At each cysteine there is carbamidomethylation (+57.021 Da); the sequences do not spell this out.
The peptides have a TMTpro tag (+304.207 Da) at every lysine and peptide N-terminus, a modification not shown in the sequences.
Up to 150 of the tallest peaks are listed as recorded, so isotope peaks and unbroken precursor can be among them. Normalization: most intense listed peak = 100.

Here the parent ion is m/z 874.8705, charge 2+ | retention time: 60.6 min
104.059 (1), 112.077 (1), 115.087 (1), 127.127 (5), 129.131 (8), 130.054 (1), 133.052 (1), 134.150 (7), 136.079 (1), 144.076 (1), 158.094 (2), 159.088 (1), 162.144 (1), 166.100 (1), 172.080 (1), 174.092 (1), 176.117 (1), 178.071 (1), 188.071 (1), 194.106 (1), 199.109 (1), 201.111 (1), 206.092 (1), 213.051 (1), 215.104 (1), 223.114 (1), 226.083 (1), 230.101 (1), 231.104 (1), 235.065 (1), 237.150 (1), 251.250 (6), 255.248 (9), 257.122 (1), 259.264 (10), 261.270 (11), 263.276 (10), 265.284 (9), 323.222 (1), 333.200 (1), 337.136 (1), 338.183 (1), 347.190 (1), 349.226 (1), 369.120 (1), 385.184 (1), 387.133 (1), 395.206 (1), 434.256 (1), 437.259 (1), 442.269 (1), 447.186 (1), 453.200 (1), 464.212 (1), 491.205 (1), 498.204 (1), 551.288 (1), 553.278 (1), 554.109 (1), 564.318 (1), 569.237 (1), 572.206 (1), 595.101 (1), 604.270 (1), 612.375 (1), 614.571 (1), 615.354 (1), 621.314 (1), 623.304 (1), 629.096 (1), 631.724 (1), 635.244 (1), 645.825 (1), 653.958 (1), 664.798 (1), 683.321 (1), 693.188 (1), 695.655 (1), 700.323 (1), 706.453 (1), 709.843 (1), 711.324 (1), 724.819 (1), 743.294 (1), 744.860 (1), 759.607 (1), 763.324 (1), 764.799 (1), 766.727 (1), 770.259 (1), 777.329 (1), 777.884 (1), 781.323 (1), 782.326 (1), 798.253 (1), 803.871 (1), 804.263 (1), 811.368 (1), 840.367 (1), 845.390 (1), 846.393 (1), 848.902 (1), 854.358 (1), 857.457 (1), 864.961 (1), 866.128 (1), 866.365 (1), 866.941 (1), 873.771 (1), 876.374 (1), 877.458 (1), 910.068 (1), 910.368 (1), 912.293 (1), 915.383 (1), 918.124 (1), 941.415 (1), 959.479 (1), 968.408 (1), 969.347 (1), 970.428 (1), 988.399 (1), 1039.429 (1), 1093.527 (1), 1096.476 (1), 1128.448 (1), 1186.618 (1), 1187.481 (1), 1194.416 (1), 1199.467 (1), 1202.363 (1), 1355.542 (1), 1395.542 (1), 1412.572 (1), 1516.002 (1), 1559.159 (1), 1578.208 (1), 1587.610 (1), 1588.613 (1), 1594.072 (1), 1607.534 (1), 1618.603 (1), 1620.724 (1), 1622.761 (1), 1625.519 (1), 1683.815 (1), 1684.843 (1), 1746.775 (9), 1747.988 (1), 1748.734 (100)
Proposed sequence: MDCQECPEGYR
ID confidence: possible, 60%
Other candidates: none close
Precursor neutral mass: 1747.726 Da
What each peak is: 127.127 (reporter), 129.131 (reporter), 134.150 (reporter), 158.094 (y1-NH3), 338.183 (y2), 395.206 (y3), 551.288 (b2), 604.270 (y5-NH3), 683.321 (a3), 711.324 (b3), 763.324 (y6-H2O), 781.323 (y6), 782.326 (y6 M+1), 866.365 (precursor-NH3++), 910.368 (y7), 968.408 (b5), 1128.448 (b6), 1748.734 (precursor)

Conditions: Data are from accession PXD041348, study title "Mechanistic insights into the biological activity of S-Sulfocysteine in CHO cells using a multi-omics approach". The sample was obtained from Cricetulus griseus. Sample conditions: run type: fraction series; strain: CHO-K1 GS; material: cells; extract: tryptic peptides, high pH reversed-phase fraction; fraction: fraction 1. The proteins had been digested by trypsin. Run on timsTOF Pro.